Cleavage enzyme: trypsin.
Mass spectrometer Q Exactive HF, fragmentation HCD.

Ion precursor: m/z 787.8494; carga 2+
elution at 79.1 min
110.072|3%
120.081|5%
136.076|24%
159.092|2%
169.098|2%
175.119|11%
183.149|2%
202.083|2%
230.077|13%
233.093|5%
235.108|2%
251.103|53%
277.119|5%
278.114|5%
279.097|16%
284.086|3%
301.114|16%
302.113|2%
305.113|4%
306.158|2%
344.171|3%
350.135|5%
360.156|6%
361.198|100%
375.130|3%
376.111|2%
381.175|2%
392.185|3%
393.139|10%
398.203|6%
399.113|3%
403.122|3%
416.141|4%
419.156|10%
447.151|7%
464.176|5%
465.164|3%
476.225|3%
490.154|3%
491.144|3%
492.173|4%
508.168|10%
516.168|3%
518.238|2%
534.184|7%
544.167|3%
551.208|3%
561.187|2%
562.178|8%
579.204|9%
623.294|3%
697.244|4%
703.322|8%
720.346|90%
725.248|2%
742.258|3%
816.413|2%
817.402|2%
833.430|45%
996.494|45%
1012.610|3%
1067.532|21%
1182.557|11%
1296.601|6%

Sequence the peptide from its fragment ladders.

Precursor at m/z 787.8494 and 2+, hence neutral mass 1573.684 Da.

y series, reading in from the C-terminus, initial value water plus a proton (19.018):
y1 175.119: +156.101 = R
y2 361.198: +186.079 = W
y3 476.225: +115.027 = D
y4 623.294: +147.069 = F
y5 720.346: +97.052 = P
y6 833.430: +113.084 = L/I
y7 996.494: +163.064 = Y
y8 1067.532: +71.038 = A
y9 1182.557: +115.025 = D
y10 1296.601: +114.044 = N
Whole peptide (MH+) minus the last y ion: 278.09 = maybe D + Y, or F + M, or M + M(+15.99); order not shown

Starting from a proton (1.007), the b series reads from the N-terminus:
b2 279.097: +278.090 = maybe D + Y, or F + M, or M + M(+15.99); order not shown
b3 393.139: +114.042 = N
b4 508.168: +115.029 = D
b5 579.204: +71.036 = A

Combined: [278.090 Da]NDAYLPFDWR. These steps give only the mass of each gap. L is written for L/I.

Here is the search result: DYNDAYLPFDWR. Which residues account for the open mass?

The gap of 278.090 is DY, calculated 278.090.
The whole peptide comes to 1573.684 Da, against 1573.684 measured.

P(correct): 0.99
Ions assigned:
* 175.119 = y1
* 361.198 = y2
* 476.225 = y3
* 623.294 = y4
* 720.346 = y5
* 833.430 = y6
* 996.494 = y7
* 1067.532 = y8
* 1182.557 = y9
* 1296.601 = y10
* 279.097 = b2
* 393.139 = b3
* 508.168 = b4
* 579.204 = b5
* 344.171 = y2-NH3
* 703.322 = y5-NH3
* 375.130 = b3-H2O
* 376.111 = b3-NH3
* 490.154 = b4-H2O
* 491.144 = b4-NH3
* 562.178 = b5-NH3
* 725.248 = b6-NH3
* 251.103 = a2
* 551.208 = a5
* 202.083 = internal-ND-CO
* 230.077 = internal-ND
* 235.108 = internal-AY
* 278.114 = internal-YN
* 301.114 = internal-NDA
* 302.113 = internal-DW
* 350.135 = internal-DAY
* 360.156 = internal-PFD
* 464.176 = internal-YNDA
* 120.081 = immonium F
* 136.076 = immonium Y
* 159.092 = immonium W